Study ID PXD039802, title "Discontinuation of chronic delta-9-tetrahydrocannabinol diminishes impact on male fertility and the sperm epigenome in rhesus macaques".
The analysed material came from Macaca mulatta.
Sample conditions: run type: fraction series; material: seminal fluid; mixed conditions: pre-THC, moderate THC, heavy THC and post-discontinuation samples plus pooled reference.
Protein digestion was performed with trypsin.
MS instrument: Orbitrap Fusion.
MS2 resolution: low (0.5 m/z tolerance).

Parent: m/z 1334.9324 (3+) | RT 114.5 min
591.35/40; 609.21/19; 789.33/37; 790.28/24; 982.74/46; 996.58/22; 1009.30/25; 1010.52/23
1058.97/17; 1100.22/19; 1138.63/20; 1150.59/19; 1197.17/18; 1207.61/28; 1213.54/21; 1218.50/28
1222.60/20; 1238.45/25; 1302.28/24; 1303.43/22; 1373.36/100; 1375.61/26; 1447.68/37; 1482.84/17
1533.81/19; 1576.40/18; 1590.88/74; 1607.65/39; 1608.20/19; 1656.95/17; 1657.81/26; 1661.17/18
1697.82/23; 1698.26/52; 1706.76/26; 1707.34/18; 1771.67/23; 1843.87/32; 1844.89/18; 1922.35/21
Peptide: (tmtpro)-NGDGFVDQDEYIADMFSHEENGPEPDWVLSER as its M+1 isotope
Probability: 70%
Not ruled out: (tmtpro)-NGDGFVDQ(deam)DEYIADMFSHEENGPEPDWVLSER 10%; (tmtpro)-NGDGFVDQDEYIADMFSHEEN(deam)GPEPDWVLSER 5%
Neutral mass: 4001.775 Da (M+1 peak)
Marked peaks for the first candidate: 591.35 [b3], 789.33 [y6], 790.28 [y6 isotope], 1238.45 [b19^2+], 1375.61 [y23^2+], 1607.65 [b26^2+], 1656.95 [y14], 1657.81 [b12], 1843.87 [b14], 1844.89 [b14 isotope]